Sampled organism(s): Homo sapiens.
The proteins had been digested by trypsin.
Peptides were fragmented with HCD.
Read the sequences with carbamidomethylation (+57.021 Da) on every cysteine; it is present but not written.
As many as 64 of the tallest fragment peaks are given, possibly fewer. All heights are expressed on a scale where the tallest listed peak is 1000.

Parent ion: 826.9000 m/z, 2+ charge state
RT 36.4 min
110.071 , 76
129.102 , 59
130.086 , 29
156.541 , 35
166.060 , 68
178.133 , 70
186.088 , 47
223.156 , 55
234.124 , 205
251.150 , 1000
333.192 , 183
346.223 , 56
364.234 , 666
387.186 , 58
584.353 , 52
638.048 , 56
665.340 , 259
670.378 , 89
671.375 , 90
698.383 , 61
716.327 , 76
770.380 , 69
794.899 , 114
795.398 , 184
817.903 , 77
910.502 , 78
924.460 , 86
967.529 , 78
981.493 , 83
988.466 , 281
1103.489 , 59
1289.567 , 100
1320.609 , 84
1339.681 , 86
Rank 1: LHLWDHEM[Oxidation]NKWK
Confidence in the match: fairly confident
Mods: oxidation on M8
Formula: C76H109N21O19S
Share of listed intensity explained: 70%
From protein: Exostosin-2 (EXT2, Q93063)
Observed mass: 1651.785 Da
Order taken from the database: L1-H2, H6-K10, W11-K12
What each peak is: 333.192: y2, 988.466: y7, 1103.489: y8, 1289.567: y9, 251.150: b2, 364.234: b3, 665.340: b5, 1320.609: b10, 129.102: y1-18, 130.086: y1-17, 346.223: b3-18, 223.156: a2, 794.899: prec-64(2+), 817.903: prec-18(2+), 110.071: immonium H, 795.398: prec-64(2+) M+1